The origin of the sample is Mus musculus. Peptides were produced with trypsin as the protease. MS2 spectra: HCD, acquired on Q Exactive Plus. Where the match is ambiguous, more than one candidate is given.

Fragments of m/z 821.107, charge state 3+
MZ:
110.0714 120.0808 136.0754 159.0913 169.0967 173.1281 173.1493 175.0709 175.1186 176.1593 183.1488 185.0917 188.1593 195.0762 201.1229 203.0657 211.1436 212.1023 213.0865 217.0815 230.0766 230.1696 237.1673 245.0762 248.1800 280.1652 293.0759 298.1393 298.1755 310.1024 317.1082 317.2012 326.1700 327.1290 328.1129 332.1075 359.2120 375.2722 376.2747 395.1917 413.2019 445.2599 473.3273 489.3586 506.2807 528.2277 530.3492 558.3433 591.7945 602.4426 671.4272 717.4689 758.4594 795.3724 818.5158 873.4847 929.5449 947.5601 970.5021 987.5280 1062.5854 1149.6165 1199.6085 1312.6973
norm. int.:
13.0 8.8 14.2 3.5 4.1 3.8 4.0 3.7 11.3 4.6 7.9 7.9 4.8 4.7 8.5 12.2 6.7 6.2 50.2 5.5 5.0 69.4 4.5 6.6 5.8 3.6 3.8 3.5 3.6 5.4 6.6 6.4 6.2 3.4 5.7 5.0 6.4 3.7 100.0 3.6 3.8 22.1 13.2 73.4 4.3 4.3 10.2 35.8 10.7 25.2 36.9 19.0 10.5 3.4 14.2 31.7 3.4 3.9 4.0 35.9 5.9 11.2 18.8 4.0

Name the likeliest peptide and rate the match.
(+229.16)-SQILSDNPDISDETDIIK(+229.16) (0.99)

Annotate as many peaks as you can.
173.1281 internal-LS-CO, 175.0709 internal-SD-CO, 185.0917 internal-PD-CO, 201.1229 internal-LS, 203.0657 internal-SD, 212.1023 internal-NP, 213.0865 internal-PD, 217.0815 internal-TD, 230.0766 internal-DN, 230.1696 intact tag, 245.0762 internal-DE, 317.1082 internal-SDN, 317.2012 b1, 326.1700 internal-PDI, 327.1290 internal-DNP, 332.1075 internal-SDE, 376.2747 y1, 413.2019 internal-PDIS, 445.2599 b2, 489.3586 y2, 528.2277 internal-PDISD, 530.3492 a3, 558.3433 b3, 602.4426 y3, 671.4272 b4, 717.4689 y4, 758.4594 b5, 818.5158 y5, 873.4847 b6, 929.5449 y6-H2O, 947.5601 y6, 970.5021 b7-NH3, 987.5280 b7, 1062.5854 y7, 1149.6165 y8, 1199.6085 b9, 1312.6973 b10

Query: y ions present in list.
y1, y2, y3, y4, y5, y6, y7 and y8.

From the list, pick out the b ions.
b1, b2, b3, b4, b5, b6, b7, b9 and b10.

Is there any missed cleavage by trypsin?
The peptide contains none.